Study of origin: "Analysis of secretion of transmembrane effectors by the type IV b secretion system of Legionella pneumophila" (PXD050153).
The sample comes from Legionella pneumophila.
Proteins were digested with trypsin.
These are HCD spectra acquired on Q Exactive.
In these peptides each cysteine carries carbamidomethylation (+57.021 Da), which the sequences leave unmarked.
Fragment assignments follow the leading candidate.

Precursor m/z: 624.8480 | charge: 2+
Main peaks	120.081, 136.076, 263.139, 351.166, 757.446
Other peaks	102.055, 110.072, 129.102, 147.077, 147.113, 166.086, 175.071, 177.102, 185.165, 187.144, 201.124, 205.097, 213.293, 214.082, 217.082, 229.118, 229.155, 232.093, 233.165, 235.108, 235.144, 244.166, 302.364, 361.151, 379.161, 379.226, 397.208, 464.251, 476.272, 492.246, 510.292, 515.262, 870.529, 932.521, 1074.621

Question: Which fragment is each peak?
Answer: y1 147.113 | y4 476.272 | y7 757.446 | y7++ 379.226 | y8 870.529 | y10 1074.621 | b2 175.071 | b3 232.093 | b4 379.161 | b5 492.246 | y1-H2O 129.102 | b3-H2O 214.082 | b4-H2O 361.151 | a2 147.077 | a4 351.166 | a5 464.251 | int(GF-CO) 177.102 | int(ID-CO) 201.124 | int(GF) 205.097 | int(ID) 229.118 | int(PAID) 397.208 | int(PAIDI) 510.292 | Imm-F 120.081

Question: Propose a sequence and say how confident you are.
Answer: SSGFLPAIDITK, 99%